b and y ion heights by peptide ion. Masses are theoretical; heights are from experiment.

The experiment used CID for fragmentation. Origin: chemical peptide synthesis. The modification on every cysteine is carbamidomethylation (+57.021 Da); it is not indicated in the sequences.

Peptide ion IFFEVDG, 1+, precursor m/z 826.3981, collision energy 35
261.160 [3%] = b2
290.135 [3%] = y3
408.228 [8%] = b3
419.177 [4%] = y4
537.271 [41%] = b4
566.246 [19%] = y5
636.339 [100%] = b5
713.314 [9%] = y6
751.366 [73%] = b6

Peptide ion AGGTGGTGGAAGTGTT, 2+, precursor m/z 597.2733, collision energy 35
221.113 [7%] = y2
278.135 [10%] = y3
287.135 [8%] = b4
344.156 [3%] = b5
379.182 [8%] = y4
401.178 [5%] = b6
436.204 [88%] = y5
502.226 [20%] = b7
507.241 [61%] = y6
559.247 [7%] = b8
578.278 [14%] = y7
616.269 [2%] = b9
635.299 [20%] = y8
687.306 [49%] = b10
692.321 [44%] = y9
758.343 [100%] = b11
793.369 [12%] = y10
815.364 [17%] = b12
850.390 [12%] = y11
907.412 [22%] = y12
916.412 [47%] = b13
973.433 [17%] = b14
1008.459 [5%] = y13
1074.481 [37%] = b15

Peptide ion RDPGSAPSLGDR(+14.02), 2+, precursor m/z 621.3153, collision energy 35
189.135 [12%] = y1
272.135 [47%] = b2
304.162 [1%] = y2
329.680 [2%] = y6++
361.183 [2%] = y3
369.188 [3%] = b3
408.714 [3%] = y8++
426.210 [3%] = b4
474.267 [3%] = y4
485.751 [3%] = y10++
513.242 [3%] = b5
527.252 [3%] = b11++
543.265 [4%] = y11++
561.299 [3%] = y5
584.279 [20%] = b6
658.352 [11%] = y6
729.389 [4%] = y7
768.363 [3%] = b8
816.421 [2%] = y8
873.442 [3%] = y9
881.448 [4%] = b9
938.469 [3%] = b10
970.495 [100%] = y10
1053.496 [47%] = b11
1085.522 [4%] = y11

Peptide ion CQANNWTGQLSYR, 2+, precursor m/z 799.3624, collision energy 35
289.096 [12%] = b2
338.182 [16%] = y2
360.134 [18%] = b3
412.717 [2%] = y7++
425.214 [73%] = y3
474.177 [8%] = b4
538.298 [49%] = y4
562.778 [2%] = y9++
588.219 [12%] = b5
619.799 [4%] = y10++
655.318 [10%] = y11++
666.357 [16%] = y5
719.347 [6%] = y12++
723.378 [78%] = y6
774.299 [24%] = b6
824.426 [100%] = y7
875.346 [12%] = b7
932.368 [2%] = b8
1010.505 [43%] = y8
1060.427 [8%] = b9
1124.548 [27%] = y9
1173.511 [18%] = b10
1238.591 [25%] = y10
1260.543 [6%] = b11
1309.628 [45%] = y11
1423.606 [6%] = b12

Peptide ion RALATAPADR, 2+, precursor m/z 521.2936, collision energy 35
175.119 [33%] = y1
228.146 [1%] = b2
265.140 [1%] = y5++
290.146 [1%] = y2
292.679 [2%] = b6++
341.230 [3%] = b3
412.267 [4%] = b4
434.238 [1%] = b9++
443.243 [2%] = y9++
458.236 [11%] = y4
513.314 [100%] = b5
529.273 [4%] = y5
584.352 [29%] = b6
630.321 [6%] = y6
701.358 [7%] = y7
752.441 [9%] = b8
814.442 [11%] = y8
867.468 [95%] = b9
885.479 [24%] = y9

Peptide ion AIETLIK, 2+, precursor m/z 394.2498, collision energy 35
147.113 [2%] = y1
185.128 [24%] = b2
260.197 [3%] = y2
314.171 [2%] = b3
358.731 [2%] = y6++
474.329 [6%] = y4
528.303 [2%] = b5
603.371 [100%] = y5
641.387 [4%] = b6

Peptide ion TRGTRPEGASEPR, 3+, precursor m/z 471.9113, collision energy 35
175.119 [13%] = y1
258.156 [3%] = b2
272.172 [61%] = y2
399.714 [13%] = b7++
401.214 [5%] = y3
428.225 [16%] = b8++
463.744 [29%] = b9++
488.246 [5%] = y4
507.260 [16%] = b10++
550.278 [8%] = y10++
559.283 [3%] = y5
572.326 [100%] = b5
578.789 [16%] = y11++
616.305 [11%] = y6
620.307 [5%] = b12++
842.400 [5%] = y8

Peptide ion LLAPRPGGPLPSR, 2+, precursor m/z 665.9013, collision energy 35
227.175 [9%] = b2
262.151 [4%] = y2
298.213 [2%] = b3
324.713 [3%] = b6++
342.195 [13%] = y7++
359.204 [10%] = y3
381.735 [2%] = b8++
390.722 [8%] = y8++
395.265 [2%] = b4
468.772 [2%] = y9++
486.803 [2%] = b10++
517.299 [23%] = y10++
535.329 [6%] = b11++
551.366 [23%] = b5
552.817 [14%] = y11++
569.341 [9%] = y5
578.846 [3%] = b12++
609.359 [10%] = y12++
626.362 [8%] = y6
648.419 [21%] = b6
683.383 [5%] = y7
705.441 [2%] = b7
762.462 [11%] = b8
780.436 [100%] = y8
859.515 [5%] = b9
972.599 [47%] = b10
1033.590 [1%] = y10
1069.652 [4%] = b11
1104.627 [2%] = y11
1156.684 [18%] = b12

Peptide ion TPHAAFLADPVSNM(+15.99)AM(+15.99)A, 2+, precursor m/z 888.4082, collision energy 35
308.127 [3%] = y3
407.204 [2%] = b4
455.163 [7%] = y4
462.732 [3%] = b9++
478.241 [5%] = b5
569.206 [8%] = y5
604.309 [1%] = b12++
625.309 [10%] = b6
656.238 [25%] = y6
661.330 [2%] = b13++
734.848 [12%] = b14++
738.393 [22%] = b7
755.306 [5%] = y7
770.367 [27%] = b15++
789.358 [13%] = y15++
809.430 [42%] = b8
837.884 [4%] = y16++
843.884 [80%] = b16++
852.359 [100%] = y8
924.457 [77%] = b9
967.386 [34%] = y9
1021.510 [6%] = b10
1038.423 [14%] = y10
1120.579 [46%] = b11
1151.507 [14%] = y11
1207.611 [12%] = b12
1298.576 [7%] = y12
1321.654 [8%] = b13
1369.613 [2%] = y13
1468.689 [9%] = b14
1539.726 [10%] = b15

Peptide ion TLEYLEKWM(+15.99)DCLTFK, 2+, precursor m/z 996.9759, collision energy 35
344.182 [8%] = b3
395.229 [12%] = y3
439.237 [8%] = b7++
508.313 [4%] = y4
620.329 [8%] = b5
622.794 [8%] = y9++
663.308 [12%] = b10++
668.344 [100%] = y5
687.315 [4%] = y10++
743.857 [8%] = y11++
749.372 [19%] = b6
783.371 [15%] = y6
825.389 [23%] = y12++
850.389 [19%] = b13++
877.467 [12%] = b7
889.910 [31%] = y13++
923.923 [8%] = b14++
930.406 [27%] = y7
946.452 [12%] = y14++
1063.546 [23%] = b8
1116.485 [50%] = y8
1210.581 [8%] = b9
1244.580 [38%] = y9
1325.608 [85%] = b10
1373.623 [27%] = y10
1485.639 [4%] = b11
1486.707 [12%] = y11
1598.723 [4%] = b12
1649.770 [4%] = y12
1699.771 [8%] = b13

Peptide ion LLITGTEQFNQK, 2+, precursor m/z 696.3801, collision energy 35
227.175 [31%] = b2
275.171 [5%] = y2
340.259 [21%] = b3
389.214 [35%] = y3
397.196 [2%] = y6++
441.307 [24%] = b4
476.230 [2%] = y8++
498.329 [9%] = b5
526.754 [20%] = y9++
536.283 [31%] = y4
583.296 [100%] = y10++
599.376 [8%] = b6
639.838 [13%] = y11++
664.341 [34%] = y5
728.419 [9%] = b7
793.384 [24%] = y6
856.477 [18%] = b8
894.432 [26%] = y7
951.453 [82%] = y8
1003.546 [19%] = b9
1052.501 [99%] = y9
1117.589 [7%] = b10
1165.585 [32%] = y10
1245.647 [11%] = b11

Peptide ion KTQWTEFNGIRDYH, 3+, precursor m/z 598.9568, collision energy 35
230.150 [3%] = b2
272.648 [2%] = b4++
319.140 [48%] = y2
323.171 [1%] = b5++
358.208 [1%] = b3
380.690 [6%] = y6++
434.167 [1%] = y3
437.712 [2%] = y7++
511.246 [16%] = y8++
544.288 [2%] = b4
575.767 [2%] = y9++
590.268 [7%] = y4
626.291 [8%] = y10++
645.336 [2%] = b5
681.352 [1%] = b11++
703.352 [8%] = y5
719.331 [24%] = y11++
738.865 [100%] = b12++
760.374 [8%] = y6
774.378 [24%] = b6
783.360 [13%] = y12++
820.397 [37%] = b13++
833.884 [80%] = y13++
874.417 [4%] = y7
921.446 [2%] = b7
1021.485 [3%] = y8
1251.575 [2%] = y10

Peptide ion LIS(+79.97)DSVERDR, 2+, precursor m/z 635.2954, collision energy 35
227.175 [4%] = b2
290.146 [5%] = y2
381.199 [100%] = y6++
394.174 [8%] = b3
438.712 [79%] = y7++
446.247 [11%] = y3
509.201 [18%] = b4
522.211 [60%] = y8++
575.290 [4%] = y4
578.753 [8%] = y9++
596.233 [4%] = b5
674.358 [2%] = y5
761.390 [30%] = y6
824.344 [3%] = b7
876.417 [9%] = y7
980.445 [3%] = b8
1043.415 [8%] = y8
1095.472 [21%] = b9

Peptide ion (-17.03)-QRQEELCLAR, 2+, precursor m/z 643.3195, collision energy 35
246.156 [14%] = y2
268.140 [43%] = b2
316.681 [1%] = y5++
327.646 [2%] = b5++
359.240 [19%] = y3
381.202 [2%] = y6++
384.188 [7%] = b6++
396.199 [12%] = b3
464.203 [6%] = b7++
509.753 [4%] = y8++
519.271 [65%] = y4
520.745 [14%] = b8++
525.242 [56%] = b4
556.264 [3%] = b9++
587.803 [6%] = y9++
632.355 [100%] = y5
654.284 [56%] = b5
761.397 [84%] = y6
767.368 [39%] = b6
890.440 [38%] = y7
927.399 [38%] = b7
1018.499 [54%] = y8
1040.483 [36%] = b8
1111.520 [66%] = b9